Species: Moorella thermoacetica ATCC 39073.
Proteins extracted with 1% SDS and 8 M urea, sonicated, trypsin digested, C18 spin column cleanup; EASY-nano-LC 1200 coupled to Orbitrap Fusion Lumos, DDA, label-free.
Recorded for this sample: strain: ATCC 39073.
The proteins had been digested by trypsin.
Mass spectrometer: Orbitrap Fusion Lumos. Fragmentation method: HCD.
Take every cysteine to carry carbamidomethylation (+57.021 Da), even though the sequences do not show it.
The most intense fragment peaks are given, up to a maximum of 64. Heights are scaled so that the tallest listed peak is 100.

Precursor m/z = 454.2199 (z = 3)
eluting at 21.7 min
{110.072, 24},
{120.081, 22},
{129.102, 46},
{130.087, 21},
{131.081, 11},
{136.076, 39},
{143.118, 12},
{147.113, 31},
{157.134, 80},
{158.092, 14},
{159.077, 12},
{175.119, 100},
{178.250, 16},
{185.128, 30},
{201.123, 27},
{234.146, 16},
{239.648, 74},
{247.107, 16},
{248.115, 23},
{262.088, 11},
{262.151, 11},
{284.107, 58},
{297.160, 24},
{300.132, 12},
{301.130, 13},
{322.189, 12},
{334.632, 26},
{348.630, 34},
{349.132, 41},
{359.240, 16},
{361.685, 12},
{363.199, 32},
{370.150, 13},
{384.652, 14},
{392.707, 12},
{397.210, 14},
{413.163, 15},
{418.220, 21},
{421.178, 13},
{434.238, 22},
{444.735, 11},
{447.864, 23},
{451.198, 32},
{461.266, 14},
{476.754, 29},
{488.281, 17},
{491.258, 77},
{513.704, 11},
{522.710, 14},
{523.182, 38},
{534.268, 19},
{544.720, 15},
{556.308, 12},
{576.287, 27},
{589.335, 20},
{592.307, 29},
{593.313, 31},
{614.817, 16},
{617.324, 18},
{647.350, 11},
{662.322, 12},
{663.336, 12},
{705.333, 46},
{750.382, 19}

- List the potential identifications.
  M(+15.99)NFPAHLHYSK (0.99)

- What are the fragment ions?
  110.072: imm(H), 120.081: imm(F), 129.102: y1-H2O, 130.087: y1-NH3, 136.076: imm(Y), 147.113: y1, 234.146: y2, 262.088: b2, 392.707: y6++, 397.210: y3, 476.754: y8++, 534.268: y4, 647.350: y5

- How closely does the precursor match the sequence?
  Theoretical m/z 454.2204; mass error -1.1 ppm.

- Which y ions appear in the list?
  y1, y2, y3, y4, y5, y6 and y8.